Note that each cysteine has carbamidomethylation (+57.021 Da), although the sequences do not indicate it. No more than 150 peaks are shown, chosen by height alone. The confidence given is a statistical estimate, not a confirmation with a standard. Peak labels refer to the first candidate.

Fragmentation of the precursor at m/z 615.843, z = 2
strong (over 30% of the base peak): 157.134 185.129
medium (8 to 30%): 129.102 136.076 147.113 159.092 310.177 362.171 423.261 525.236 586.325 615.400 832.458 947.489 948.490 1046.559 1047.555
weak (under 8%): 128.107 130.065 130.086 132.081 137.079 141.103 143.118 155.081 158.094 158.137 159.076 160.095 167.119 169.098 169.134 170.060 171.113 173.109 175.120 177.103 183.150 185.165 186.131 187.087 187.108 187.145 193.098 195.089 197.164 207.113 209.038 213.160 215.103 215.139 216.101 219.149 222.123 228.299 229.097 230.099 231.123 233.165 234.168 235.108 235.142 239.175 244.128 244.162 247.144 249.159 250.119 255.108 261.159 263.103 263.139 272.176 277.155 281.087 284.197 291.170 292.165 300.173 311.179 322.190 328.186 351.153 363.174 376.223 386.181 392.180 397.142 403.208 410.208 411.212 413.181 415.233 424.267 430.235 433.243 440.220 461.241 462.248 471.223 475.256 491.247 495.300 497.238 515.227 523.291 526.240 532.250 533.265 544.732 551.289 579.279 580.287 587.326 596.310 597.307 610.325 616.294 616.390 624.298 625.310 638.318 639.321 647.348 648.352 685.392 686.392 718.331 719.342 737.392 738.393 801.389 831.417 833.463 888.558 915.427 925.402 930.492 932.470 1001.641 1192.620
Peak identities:
147.11: y1
310.18: y2
423.26: y3
586.33: y4
685.39: y5
832.46: y6
947.49: y7
1046.56: y8
185.13: b2
284.20: b3
129.10: y1-18
130.09: y1-17
292.17: y2-18
167.12: b2-18
157.13: a2
185.17: internal IV-28
187.11: internal VD-28
213.16: internal IV
215.10: internal VD
219.15: internal FV-28
235.11: internal DF-28
247.14: internal FV
249.16: internal YL-28
263.10: internal DF
263.14: internal VY
277.16: internal YL
328.19: internal IVD
362.17: internal VDF
376.22: internal VYL
410.21: internal FVY
440.22: internal YLY
461.24: internal VDFV
475.26: internal IVDF
523.29: internal FVYL
525.24: internal DFVY
136.08: immonium Y
137.08: immonium Y M+1
158.14: a2 M+1
186.13: b2 M+1
311.18: y2 M+1
363.17: internal VDF M+1
411.21: internal FVY M+1
424.27: y3 M+1
462.25: internal VDFV M+1
526.24: internal DFVY M+1
587.33: y4 M+1
686.39: y5 M+1
833.46: y6 M+1
948.49: y7 M+1
1047.56: y8 M+1
Sequence: AIVDFVYLYK
Certainty: firm
Modifications: none; Formula: C62H91N11O15; Theoretical neutral mass: 1229.6696 Da; Intensity explained: 71%; Taxon: Bombyx mori

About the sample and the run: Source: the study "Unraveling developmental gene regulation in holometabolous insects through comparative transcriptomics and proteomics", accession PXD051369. The sample comes from Bombyx mori. Sample details: material: whole animal; time: egg, freshly laid (white); stage: egg. The sample was digested using trypsin. The instrument was Orbitrap Exploris 480, and the fragmentation method was HCD.